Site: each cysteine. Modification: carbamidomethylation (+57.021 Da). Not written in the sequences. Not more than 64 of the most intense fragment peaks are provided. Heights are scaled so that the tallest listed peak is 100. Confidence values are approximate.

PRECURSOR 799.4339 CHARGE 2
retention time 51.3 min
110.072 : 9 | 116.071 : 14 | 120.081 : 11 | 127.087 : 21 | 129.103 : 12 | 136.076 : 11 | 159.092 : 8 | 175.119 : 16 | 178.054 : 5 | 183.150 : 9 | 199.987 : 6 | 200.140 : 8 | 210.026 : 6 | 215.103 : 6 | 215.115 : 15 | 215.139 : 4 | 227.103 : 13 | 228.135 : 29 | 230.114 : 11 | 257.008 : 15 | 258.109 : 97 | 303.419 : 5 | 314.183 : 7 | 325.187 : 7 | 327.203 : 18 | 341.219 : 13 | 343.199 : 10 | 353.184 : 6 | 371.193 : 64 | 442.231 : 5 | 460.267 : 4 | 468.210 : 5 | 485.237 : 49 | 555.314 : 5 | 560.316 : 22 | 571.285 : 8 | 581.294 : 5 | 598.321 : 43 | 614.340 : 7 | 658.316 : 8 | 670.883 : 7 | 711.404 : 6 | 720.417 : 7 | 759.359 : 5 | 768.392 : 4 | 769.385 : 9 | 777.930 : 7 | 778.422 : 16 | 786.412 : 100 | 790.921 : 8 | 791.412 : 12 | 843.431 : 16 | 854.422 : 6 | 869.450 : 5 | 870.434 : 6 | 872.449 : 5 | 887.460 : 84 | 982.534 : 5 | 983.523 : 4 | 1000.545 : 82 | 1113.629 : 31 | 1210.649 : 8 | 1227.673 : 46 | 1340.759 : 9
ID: [+43.0058]-DVLNLLTPEQREK
Confidence: 0.75
Peak identities: 786.412 [y6+] | 258.109 [b2+] | 887.460 [y7+] | 1000.545 [y8+] | 371.193 [b3+] | 485.237 [b4+] | 1227.673 [y10+] | 598.321 [b5+] | 1113.629 [y9+] | 228.135 [int. LN] | 560.316 [y4+] | 327.203 [int. VLN] | 227.103 [int. PE] | 341.219 [int. LNL] | 129.103 [y1-H2O+] | 230.114 [a2+] | 343.199 [a3+] | 1340.759 [y11+] | 769.385 [y6-NH3+] | 1210.649 [y10-NH3+] | 200.140 [int. LN-CO] | 790.921 [precursor-NH3++] | 670.883 [y11++] | 720.417 [y12++] | 614.340 [y10++] | 870.434 [y7-NH3+] | 353.184 [b3-H2O+] | 711.404 [b6+] | 869.450 [y7-H2O+] | 468.210 [b4-NH3+] | 982.534 [y8-H2O+] | 581.294 [b5-NH3+] | 983.523 [y8-NH3+] | 215.139 [int. LT]

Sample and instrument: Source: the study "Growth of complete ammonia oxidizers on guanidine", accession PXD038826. This one is from Candidatus Nitrospira inopinata. Digestion was done with trypsin. Data were collected with HCD fragmentation on Q Exactive HF.